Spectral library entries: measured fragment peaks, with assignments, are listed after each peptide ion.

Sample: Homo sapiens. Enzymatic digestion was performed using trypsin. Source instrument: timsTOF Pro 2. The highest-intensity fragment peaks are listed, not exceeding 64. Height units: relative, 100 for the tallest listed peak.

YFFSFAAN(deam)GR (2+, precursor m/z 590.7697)
283.1440  12 "a2"
311.1380  7 "b2"
347.1830  6
371.2120  7
418.2010  6 "y4"
451.6890  8
473.6150  6
479.1960  6
489.2420  7 "y5"
501.2740  9
514.2500  6
552.2150  6
563.2980  9
615.3060  5
616.3130  13
617.0360  5
617.6040  6
630.3420  8
636.3070  23 "y6"
649.3340  5
665.3750  6
676.3550  7
681.3460  10
705.3370  5
710.3550  6
723.3440  84 "y7"
728.4070  5
729.3750  20
732.3310  9
738.3660  7
749.4130  6
767.4050  12
773.4110  5
788.4540  6
794.3820  5
805.4570  5
807.3940  6
823.4060  7
824.4110  13
828.9000  5
860.5020  9
870.4060  100 "y8"
875.4660  17
917.4100  7
943.5810  12
970.4780  8
1017.4750  14 "y9"
1022.5110  6
1023.5470  10
1027.4790  9
1033.5020  11
1055.5540  44
1119.5610  39
1123.5500  15
1156.5370  8
1181.6320  6
1183.6880  14
1233.6240  12
1330.7380  10
1362.6930  34
1499.5720  6
1531.8190  7
1791.8831  5
1837.9390  7
P(correct): 0.90